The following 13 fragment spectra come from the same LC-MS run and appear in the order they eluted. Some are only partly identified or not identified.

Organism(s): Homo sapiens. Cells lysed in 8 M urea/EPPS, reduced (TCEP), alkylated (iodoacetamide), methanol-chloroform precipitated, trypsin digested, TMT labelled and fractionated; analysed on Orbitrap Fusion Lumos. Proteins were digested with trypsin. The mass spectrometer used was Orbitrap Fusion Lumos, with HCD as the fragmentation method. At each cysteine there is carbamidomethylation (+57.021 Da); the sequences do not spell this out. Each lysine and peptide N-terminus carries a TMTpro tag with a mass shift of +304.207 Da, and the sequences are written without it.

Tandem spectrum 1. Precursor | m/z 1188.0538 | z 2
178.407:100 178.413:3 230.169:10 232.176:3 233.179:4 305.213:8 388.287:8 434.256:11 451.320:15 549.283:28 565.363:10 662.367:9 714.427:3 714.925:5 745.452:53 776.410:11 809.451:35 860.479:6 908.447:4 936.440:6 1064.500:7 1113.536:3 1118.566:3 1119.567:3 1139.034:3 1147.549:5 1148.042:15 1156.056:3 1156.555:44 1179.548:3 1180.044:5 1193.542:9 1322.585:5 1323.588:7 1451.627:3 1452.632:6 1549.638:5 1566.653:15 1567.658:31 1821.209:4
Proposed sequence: EDLNCQEEEDPM(+15.99)NK, probability 0.99
Monoisotopic mass: 2374.0914 Da; Protein's organism: Homo sapiens; Order not shown by the fragments: P11-M12
Ion assignments: 451.320 y1+, 565.363 y2+, 809.451 y4+, 434.256 b1+, 549.283 b2+, 662.367 b3+, 776.410 b4+, 936.440 b5+, 1064.500 b6+, 1193.542 b7+, 1322.585 b8+, 1451.627 b9+, 1566.653 b10+, 745.452 y4-CH4SO+, 860.479 y5-CH4SO+, 1118.566 y7-CH4SO+, 1549.638 b10-NH3+, 908.447 a5+, 1156.056 precursor-CH4SO++, 1179.548 precursor-NH3++, 305.213 intact tag, 1119.567 y7-CH4SO+ M+1, 1180.044 precursor-NH3++ M+1, 1323.588 b8+ M+1

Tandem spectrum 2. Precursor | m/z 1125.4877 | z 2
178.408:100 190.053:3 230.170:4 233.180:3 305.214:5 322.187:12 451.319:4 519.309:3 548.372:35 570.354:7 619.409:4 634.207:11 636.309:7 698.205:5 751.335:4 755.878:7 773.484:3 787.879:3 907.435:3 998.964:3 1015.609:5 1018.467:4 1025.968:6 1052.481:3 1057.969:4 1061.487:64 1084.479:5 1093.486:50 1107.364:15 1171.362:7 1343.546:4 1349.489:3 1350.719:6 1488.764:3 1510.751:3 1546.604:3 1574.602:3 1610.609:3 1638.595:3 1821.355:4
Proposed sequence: VDSEGDFSENDDAAGDFR, probability 0.90
Monoisotopic mass: 2248.9681 Da; Protein's organism: Homo sapiens; Order not shown by the fragments: V1-D2, S3-D6, F7-D11, A13-D16, F17-R18
Ion assignments: 322.187 y2+, 636.309 y6+, 751.335 y7+, 1343.546 y12+, 519.309 b2+, 907.435 b6+, 305.214 intact tag

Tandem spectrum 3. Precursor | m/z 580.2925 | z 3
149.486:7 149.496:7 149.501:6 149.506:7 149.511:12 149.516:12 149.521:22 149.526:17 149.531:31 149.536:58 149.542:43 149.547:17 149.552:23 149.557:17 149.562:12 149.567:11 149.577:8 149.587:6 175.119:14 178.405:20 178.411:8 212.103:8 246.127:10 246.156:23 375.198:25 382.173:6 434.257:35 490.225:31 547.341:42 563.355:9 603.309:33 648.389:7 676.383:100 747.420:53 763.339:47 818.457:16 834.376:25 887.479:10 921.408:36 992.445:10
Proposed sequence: ELEAASACLDEAR, probability 0.99
Monoisotopic mass: 1737.8528 Da; Protein's organism: Homo sapiens; Order not shown by the fragments: none
Ion assignments: 175.119 y1+, 246.156 y2+, 375.198 y3+, 490.225 y4+, 603.309 y5+, 763.339 y6+, 382.173 y6++, 834.376 y7+, 921.408 y8+, 992.445 y9+, 434.257 b1+, 547.341 b2+, 676.383 b3+, 747.420 b4+, 818.457 b5+, 887.479 b6-H2O+, 648.389 a3+

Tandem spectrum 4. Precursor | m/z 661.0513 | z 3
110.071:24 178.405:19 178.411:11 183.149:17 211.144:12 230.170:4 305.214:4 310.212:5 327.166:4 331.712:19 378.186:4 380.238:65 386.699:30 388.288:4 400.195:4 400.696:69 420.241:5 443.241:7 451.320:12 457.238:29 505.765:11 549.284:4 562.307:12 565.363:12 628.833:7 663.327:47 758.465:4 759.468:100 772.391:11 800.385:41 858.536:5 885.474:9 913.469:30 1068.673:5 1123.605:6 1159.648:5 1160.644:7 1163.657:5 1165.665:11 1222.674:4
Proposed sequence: DENHLPLVPPNK, probability 0.99
Monoisotopic mass: 1980.1290 Da; Protein's organism: Homo sapiens; Order not shown by the fragments: none
Ion assignments: 451.320 y1+, 565.363 y2+, 331.712 y3++, 759.468 y4+, 380.238 y4++, 858.536 y5+, 1068.673 y7+, 420.241 b1+, 549.284 b2+, 663.327 b3+, 800.385 b4+, 400.696 b4++, 913.469 b5+, 457.238 b5++, 505.765 b6++, 1123.605 b7+, 562.307 b7++, 1222.674 b8+, 772.391 a4+, 885.474 a5+, 183.149 internal LP-CO, 211.144 internal LP, 310.212 internal PLV, 110.071 imm. H, 305.214 intact tag

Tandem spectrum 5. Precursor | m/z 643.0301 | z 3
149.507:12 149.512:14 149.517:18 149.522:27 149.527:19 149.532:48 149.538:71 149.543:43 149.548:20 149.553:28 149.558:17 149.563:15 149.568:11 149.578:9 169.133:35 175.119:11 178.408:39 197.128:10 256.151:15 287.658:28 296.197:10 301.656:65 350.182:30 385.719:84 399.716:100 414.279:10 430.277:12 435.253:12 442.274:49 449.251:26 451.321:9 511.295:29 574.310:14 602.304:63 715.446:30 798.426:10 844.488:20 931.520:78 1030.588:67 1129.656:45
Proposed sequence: HCPVVVSEATIVGVR, probability 0.99
Monoisotopic mass: 1926.0682 Da; Protein's organism: Homo sapiens; Order not shown by the fragments: A9-I11, V12-V14
Ion assignments: 175.119 y1+, 430.277 y4+, 715.446 y7+, 844.488 y8+, 931.520 y9+, 1030.588 y10+, 1129.656 y11+, 442.274 b1+, 602.304 b2+, 301.656 b2++, 350.182 b3++, 798.426 b4+, 399.716 b4++, 449.251 b5++, 414.279 a1+, 574.310 a2+, 169.133 internal PV-CO, 197.128 internal PV, 296.197 internal PVV

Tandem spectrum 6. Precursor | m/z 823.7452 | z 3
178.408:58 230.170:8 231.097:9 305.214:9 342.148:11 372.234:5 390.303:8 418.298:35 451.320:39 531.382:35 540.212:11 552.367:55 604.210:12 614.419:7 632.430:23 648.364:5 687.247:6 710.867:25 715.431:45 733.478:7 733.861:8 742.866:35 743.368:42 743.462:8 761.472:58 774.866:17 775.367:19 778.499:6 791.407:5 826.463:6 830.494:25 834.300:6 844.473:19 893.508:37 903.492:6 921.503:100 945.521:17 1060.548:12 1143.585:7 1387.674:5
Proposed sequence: LLTECPPM(+15.99)M(+15.99)DTEYTK, probability 0.99
Monoisotopic mass: 2468.2134 Da; Protein's organism: Homo sapiens; Order not shown by the fragments: P6-M9
Ion assignments: 451.320 y1+, 552.367 y2+, 715.431 y3+, 844.473 y4+, 945.521 y5+, 1060.548 y6+, 774.866 y10++, 418.298 b1+, 531.382 b2+, 632.430 b3+, 761.472 b4+, 921.503 b5+, 826.463 y4-H2O+, 1143.585 y7-CH4SO+, 1387.674 y9-CH4SO+, 742.866 y10-CH4SO++, 614.419 b3-H2O+, 743.462 b4-H2O+, 903.492 b5-H2O+, 390.303 a1+, 733.478 a4+, 893.508 a5+, 231.097 internal TE, 342.148 internal PPM(+15.99), 604.210 internal PPM(+15.99)M(+15.99)D, 305.214 intact tag, 743.368 y10-CH4SO++ M+1, 775.367 y10++ M+1

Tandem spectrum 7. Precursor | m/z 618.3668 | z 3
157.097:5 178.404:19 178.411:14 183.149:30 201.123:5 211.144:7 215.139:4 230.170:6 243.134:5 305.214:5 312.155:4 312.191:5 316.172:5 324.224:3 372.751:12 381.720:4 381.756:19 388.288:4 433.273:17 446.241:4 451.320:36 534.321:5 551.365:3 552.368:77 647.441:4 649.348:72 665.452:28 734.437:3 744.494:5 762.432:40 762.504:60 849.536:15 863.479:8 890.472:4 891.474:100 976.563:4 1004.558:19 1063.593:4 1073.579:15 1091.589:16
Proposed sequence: QTDLELSPLTK, probability 0.99
Monoisotopic mass: 1852.0803 Da; Protein's organism: Homo sapiens; Order not shown by the fragments: none
Ion assignments: 451.320 y1+, 552.368 y2+, 665.452 y3+, 762.504 y4+, 381.756 y4++, 849.536 y5+, 433.273 b1+, 534.321 b2+, 649.348 b3+, 762.432 b4+, 891.474 b5+, 1004.558 b6+, 1091.589 b7+, 647.441 y3-H2O+, 324.224 y3-H2O++, 744.494 y4-H2O+, 372.751 y4-H2O++, 1073.579 b7-H2O+, 734.437 a4+, 863.479 a5+, 976.563 a6+, 1063.593 a7+, 183.149 internal PL-CO, 201.123 internal LS, 211.144 internal PL, 215.139 internal LT, 243.134 internal LE, 312.191 internal PLT, 305.214 intact tag

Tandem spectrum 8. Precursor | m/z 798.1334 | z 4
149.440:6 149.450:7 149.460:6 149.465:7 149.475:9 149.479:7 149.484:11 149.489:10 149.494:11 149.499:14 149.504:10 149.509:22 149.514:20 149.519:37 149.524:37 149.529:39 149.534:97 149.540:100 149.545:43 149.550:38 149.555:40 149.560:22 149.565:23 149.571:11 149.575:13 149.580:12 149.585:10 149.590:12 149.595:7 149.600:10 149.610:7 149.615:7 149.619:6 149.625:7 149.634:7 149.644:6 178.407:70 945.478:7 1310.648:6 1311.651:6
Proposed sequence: DSEQSTDALTDPVTDPGPNPSDTAIWR, probability 0.60
Ion assignments: 945.478 y8+, 1310.648 y12+, 1311.651 y12+ M+1

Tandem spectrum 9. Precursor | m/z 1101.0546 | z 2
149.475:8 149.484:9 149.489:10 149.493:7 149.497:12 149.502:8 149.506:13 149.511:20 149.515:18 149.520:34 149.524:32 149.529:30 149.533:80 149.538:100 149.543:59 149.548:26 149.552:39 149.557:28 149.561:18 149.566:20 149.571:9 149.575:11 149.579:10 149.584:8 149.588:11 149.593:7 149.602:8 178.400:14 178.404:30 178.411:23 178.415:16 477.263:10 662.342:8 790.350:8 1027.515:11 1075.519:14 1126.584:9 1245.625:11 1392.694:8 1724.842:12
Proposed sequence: GDGQFFAVSVVCPETGAR, probability 0.90
Monoisotopic mass: 2200.0907 Da; Protein's organism: Homo sapiens; Order not shown by the fragments: G1-D2, G3-Q4, S9-V11, C12-R18
Ion assignments: 790.350 y7+, 1075.519 y10+, 1245.625 y12+, 1392.694 y13+, 1724.842 y16+, 477.263 b2+, 662.342 b4+, 1027.515 b7+, 1126.584 b8+

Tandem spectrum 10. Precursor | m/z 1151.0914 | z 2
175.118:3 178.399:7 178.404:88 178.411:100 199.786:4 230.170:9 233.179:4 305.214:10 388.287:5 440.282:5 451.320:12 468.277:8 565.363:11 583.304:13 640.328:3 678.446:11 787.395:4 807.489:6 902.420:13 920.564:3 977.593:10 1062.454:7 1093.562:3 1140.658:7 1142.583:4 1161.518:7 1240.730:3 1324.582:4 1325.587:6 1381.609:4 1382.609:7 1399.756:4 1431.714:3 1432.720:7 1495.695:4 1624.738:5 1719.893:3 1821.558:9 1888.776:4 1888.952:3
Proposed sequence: YDGFDCVYGLELNK, probability 0.99
Monoisotopic mass: 2300.1644 Da; Protein's organism: Homo sapiens; Order not shown by the fragments: none
Ion assignments: 451.320 y1+, 565.363 y2+, 678.446 y3+, 807.489 y4+, 920.564 y5+, 977.593 y6+, 1140.658 y7+, 1399.756 y9+, 468.277 b1+, 583.304 b2+, 640.328 b3+, 787.395 b4+, 902.420 b5+, 1062.454 b6+, 1161.518 b7+, 1324.582 b8+, 1381.609 b9+, 440.282 a1+, 1142.583 precursor-NH3++, 305.214 intact tag, 1325.587 b8+ M+1

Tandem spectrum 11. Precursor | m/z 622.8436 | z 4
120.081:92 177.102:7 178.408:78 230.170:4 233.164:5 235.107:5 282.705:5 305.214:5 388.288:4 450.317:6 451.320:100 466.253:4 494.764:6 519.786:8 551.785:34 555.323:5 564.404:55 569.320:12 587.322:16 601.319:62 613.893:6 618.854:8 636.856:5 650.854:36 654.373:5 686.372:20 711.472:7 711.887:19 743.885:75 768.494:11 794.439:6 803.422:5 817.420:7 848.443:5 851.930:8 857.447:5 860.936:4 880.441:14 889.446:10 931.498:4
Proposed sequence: GAM(+15.99)LTHGNVVADFSGFLK, probability 0.99
Monoisotopic mass: 2487.3441 Da; Protein's organism: Homo sapiens; Order not shown by the fragments: G1-T5
Ion assignments: 451.320 y1+, 564.404 y2+, 282.705 y2++, 711.472 y3+, 768.494 y4+, 794.439 b5+, 931.498 b6+, 466.253 b6++, 494.764 b7++, 551.785 b8++, 601.319 b9++, 650.854 b10++, 686.372 b11++, 743.885 b12++, 817.420 b13++, 860.936 b14++, 889.446 b15++, 851.930 b14-H2O++, 880.441 b15-H2O++, 235.107 internal FS, 120.081 imm. F, 305.214 intact tag

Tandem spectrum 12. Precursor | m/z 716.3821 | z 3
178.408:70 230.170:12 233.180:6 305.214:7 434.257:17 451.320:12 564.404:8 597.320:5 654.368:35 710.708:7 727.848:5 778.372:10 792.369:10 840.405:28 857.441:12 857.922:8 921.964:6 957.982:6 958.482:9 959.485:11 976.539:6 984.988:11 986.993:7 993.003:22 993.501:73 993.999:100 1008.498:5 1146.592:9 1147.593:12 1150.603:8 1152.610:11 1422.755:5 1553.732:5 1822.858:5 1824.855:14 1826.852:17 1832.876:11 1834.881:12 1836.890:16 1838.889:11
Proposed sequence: EYEQSESSLPELK, probability 0.90
Monoisotopic mass: 2146.1291 Da; Protein's organism: Homo sapiens; Order not shown by the fragments: E3-E11
Ion assignments: 451.320 y1+, 564.404 y2+, 857.441 y12++, 434.257 b1+, 597.320 b2+, 710.708 precursor-NH3+++, 305.214 intact tag

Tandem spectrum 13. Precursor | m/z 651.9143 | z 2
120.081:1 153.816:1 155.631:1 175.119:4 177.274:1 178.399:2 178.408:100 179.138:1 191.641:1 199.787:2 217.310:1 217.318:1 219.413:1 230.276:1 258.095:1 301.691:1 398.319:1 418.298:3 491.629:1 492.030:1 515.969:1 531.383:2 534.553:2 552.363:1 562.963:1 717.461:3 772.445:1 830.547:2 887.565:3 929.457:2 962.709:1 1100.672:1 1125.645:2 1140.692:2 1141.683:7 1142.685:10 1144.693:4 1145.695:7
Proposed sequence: LLWIGLQR, probability 0.90
Monoisotopic mass: 1301.8144 Da; Protein's organism: Homo sapiens; Order not shown by the fragments: L6-Q7
Ion assignments: 175.119 y1+, 772.445 y6+, 418.298 b1+, 531.383 b2+, 717.461 b3+, 830.547 b4+, 887.565 b5+